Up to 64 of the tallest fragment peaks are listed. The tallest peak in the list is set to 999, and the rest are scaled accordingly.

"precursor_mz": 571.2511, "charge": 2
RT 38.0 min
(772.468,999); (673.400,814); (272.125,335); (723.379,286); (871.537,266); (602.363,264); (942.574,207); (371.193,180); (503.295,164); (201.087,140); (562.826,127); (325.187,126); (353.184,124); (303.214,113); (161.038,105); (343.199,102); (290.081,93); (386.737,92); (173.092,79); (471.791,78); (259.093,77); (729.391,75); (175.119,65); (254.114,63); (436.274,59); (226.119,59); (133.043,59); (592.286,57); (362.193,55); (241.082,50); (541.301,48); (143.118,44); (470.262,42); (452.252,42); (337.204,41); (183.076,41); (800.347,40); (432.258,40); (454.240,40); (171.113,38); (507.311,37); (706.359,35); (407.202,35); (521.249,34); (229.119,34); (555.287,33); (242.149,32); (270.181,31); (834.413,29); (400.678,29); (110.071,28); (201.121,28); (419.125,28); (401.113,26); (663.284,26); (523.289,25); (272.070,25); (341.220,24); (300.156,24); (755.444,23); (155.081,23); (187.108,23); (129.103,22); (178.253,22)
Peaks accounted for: y4 = 454.240, y5 +T = 555.287, y7 +PA = 723.379, y7++ = 362.193, b2 +GC = 161.038, b3 +E = 290.081, b4 +E = 419.125, y3-NH3 = 300.156, y7-NH3 = 706.359, y7-H2O++ = 353.184, y8-H2O = 834.413, b3-H2O = 272.070, b4-H2O = 401.113, a2 = 133.043, imm(H) = 110.071
Possible identities:
- GCEEPATHNAL | 99%
Calculated monoisotopic mass: 1140.4870 Da | Precursor mass error: +0.6 ppm | Neutral mass: 1140.488 Da | Order not fixed by the main ion series: G1-C2, P5-A6, H8-L11
Apparently also in the isolation window: EAAVVAVAEKR (2+, m/z 571.83): y1 = 175.119, b2 = 201.087, b3 = 272.125, y2 = 303.214, b4 = 371.193, y3 = 432.258, b5 = 470.262, y4 = 503.295, b6 = 541.301, y5 = 602.363, y6 = 673.400, y7 = 772.468, y8 = 871.537, y9 = 942.574

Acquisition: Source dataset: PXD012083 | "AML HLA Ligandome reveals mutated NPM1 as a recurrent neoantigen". Material from Homo sapiens was analysed. The sample: clinical group: acute myeloid leukemia; extract: HLA-bound peptides (immunoprecipitation). The peptides under study were measured in the absence of a protease digestion step. How were the ions fragmented? By HCD.